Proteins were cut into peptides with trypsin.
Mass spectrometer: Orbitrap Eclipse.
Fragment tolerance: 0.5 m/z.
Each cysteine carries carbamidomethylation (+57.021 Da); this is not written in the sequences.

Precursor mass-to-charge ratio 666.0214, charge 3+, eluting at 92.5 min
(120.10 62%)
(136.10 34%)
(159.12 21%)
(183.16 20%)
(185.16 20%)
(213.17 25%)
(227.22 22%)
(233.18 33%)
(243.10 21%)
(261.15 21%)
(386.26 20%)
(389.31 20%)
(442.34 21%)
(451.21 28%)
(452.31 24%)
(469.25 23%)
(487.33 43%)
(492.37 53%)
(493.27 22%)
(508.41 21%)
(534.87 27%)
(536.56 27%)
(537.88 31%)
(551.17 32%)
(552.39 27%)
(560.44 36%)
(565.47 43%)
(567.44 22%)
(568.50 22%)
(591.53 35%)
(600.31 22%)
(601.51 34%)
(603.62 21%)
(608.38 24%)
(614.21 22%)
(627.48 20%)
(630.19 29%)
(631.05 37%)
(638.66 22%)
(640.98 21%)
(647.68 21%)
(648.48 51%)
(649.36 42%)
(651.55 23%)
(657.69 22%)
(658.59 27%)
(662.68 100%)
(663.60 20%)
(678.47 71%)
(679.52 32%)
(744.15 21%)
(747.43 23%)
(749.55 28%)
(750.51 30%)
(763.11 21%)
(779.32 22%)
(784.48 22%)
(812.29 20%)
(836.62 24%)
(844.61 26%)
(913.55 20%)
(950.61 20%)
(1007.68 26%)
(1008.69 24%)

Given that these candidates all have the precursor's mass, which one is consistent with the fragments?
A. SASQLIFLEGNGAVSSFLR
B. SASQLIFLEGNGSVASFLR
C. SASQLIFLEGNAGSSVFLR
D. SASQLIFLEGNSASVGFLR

Candidate D, SASQLIFLEGNSASVGFLR. Matched b and y ions per candidate: 10 for A, 10 for B, 9 for C and 13 for D.

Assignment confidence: very strong
Annotation: 678.47 -> y6 | 120.10 -> F immonium | 492.37 -> y4 | 487.33 -> b5 | 591.53 -> y5 | 679.52 -> y6 M+1 | 749.55 -> y7 | 1007.68 -> y10 | 836.62 -> y8 | 747.43 -> b7 | 600.31 -> b6 | 493.27 -> y4 M+1 | 159.12 -> b2 | 744.15 -> b15-H2O++ | 950.61 -> y9 | 812.29 -> y15++